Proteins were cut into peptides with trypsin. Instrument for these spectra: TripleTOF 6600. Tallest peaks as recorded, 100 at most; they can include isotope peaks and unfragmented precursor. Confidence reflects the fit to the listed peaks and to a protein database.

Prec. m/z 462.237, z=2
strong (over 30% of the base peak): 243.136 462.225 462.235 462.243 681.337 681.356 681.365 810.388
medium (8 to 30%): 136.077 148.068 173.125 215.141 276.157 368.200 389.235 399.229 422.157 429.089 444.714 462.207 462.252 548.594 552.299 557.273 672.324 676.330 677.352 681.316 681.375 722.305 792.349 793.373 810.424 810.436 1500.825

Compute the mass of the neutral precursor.
922.459 Da, from (m/z − 1.00728) × 2.

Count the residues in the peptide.
It has 7 residues.

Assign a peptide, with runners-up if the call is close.
IEEYLEK
Reliability: confident

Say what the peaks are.
136.077 -> immonium Y | 215.141 -> a2 | 243.136 -> b2 | 276.157 -> y2 | 389.235 -> y3 | 422.157 -> internal EEY | 462.235 -> parent²⁺ | 552.299 -> y4 | 681.337 -> y5 | 793.373 -> y6-NH3 | 810.388 -> y6

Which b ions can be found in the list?
b2.

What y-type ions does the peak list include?
y2, y3, y4, y5 and y6.

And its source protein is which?
Uncharacterized protein (T265_13308, A0A075AHD4), residues 168 to 174.

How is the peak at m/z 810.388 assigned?
The peak at m/z 810.388 comes from y6, that is, the last 6 residues (EEYLEK), charge 1+.